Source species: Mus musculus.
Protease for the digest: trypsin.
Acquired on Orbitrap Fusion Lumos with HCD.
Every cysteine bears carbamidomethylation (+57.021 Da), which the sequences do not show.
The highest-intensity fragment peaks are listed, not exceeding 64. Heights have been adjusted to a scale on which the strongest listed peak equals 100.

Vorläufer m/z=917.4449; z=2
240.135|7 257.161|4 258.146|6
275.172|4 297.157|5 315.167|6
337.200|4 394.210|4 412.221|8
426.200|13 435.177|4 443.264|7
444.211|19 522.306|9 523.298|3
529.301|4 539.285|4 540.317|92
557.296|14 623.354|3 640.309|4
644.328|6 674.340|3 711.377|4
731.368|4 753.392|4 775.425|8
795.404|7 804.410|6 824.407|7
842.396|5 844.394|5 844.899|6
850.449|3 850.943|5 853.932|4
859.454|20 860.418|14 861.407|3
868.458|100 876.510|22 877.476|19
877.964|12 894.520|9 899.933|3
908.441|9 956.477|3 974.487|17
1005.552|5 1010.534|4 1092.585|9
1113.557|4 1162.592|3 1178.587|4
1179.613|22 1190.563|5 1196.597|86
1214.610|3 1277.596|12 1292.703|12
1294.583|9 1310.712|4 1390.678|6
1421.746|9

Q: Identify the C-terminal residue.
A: K, that is, lysine.

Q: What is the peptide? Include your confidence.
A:
1. GEKELSSEPRT(+79.97)PPAQK: almost certain, 99%

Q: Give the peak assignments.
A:
parent-H3PO4++ 868.458
y5 540.317
b11-H3PO4 1196.597
y11-H3PO4 1179.613
y8-H3PO4 876.510
b4 444.211
y8 974.487
b5 557.296
b4-H2O 426.200
y12-H3PO4 1292.703
y11 1277.596
b11 1294.583
parent-H2O++ 908.441
y13-H3PO4 1421.746
y10-H3PO4 1092.585
y14-H3PO4++ 775.425
b15-H3PO4++ 795.404
y4 443.264
y14++ 824.407
y12 1390.678
b6 644.328
y2-NH3 258.146
b3 315.167
b15++ iso1 844.899
b8-H2O 842.396
y10 1190.563
b15++ 844.394
b3-H2O 297.157
y9-H3PO4 1005.552
b10 1113.557
b7 731.368
int PPAQ 394.210
a5 529.301
y2 275.172
int PRT(+79.97) 435.177
b5-H2O 539.285
y13-H3PO4++ 711.377
y2-H2O 257.161
y6-H3PO4 623.354
y8-H2O 956.477

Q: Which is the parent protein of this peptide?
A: Microtubule-associated protein 1A (Map1a, Q9QYR6), residues 494 to 509.

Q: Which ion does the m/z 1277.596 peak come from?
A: Assignment for m/z 1277.596: y11, i.e. the last 11 residues (SSEPRTPPAQK), charge 1+.